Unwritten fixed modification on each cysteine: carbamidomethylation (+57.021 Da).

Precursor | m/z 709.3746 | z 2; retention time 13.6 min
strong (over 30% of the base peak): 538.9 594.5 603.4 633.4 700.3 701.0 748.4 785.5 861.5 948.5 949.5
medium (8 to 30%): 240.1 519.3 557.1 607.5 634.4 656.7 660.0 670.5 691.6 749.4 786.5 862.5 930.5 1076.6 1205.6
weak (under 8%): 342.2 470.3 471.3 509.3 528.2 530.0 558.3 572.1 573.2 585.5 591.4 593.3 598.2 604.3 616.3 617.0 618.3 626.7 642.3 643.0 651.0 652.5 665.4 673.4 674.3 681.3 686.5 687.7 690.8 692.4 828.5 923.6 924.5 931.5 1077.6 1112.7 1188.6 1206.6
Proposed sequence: VLEKSLDNGRTW (0.99)
Formula: C62H100N18O20 | Precursor mass error: -1.0 ppm | Explained intensity: 76% | Protein's organism: Homo sapiens | Precursor neutral mass: 1416.735 Da | Cleavage: one end was not made by the enzyme
Ions assigned:
519.3	y4
633.4	y5
748.4	y6
861.5	y7
948.5	y8
1076.6	y9
538.9	y9^2
1205.6	y10
603.4	y10^2
660.0	y11^2
342.2	b3
470.3	b4
670.5	b6
785.5	b7
1112.7	b10
557.1	b10^2
607.5	b11^2
616.3	y5-NH3
930.5	y8-H2O
1188.6	y10-NH3
594.5	y10-H2O^2
652.5	b6-H2O
700.3	p-H2O^2
634.4	y5+i
749.4	y6+i
786.5	b7+i
862.5	y7+i
949.5	y8+i
1077.6	y9+i
1206.6	y10+i

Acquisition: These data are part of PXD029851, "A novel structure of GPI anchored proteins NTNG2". Sample species: Homo sapiens. Sample conditions: strain: Expi293F; material: purified protein from PI-PLC-released cell supernatant; genotype: transient expression of HA-NTNG2; extract: HA affinity purification, in-gel chymotrypsin digest. Digestion protease: chymotrypsin. The spectra were recorded on LTQ Orbitrap Velos. Fragment m/z values are accurate only to about 0.5.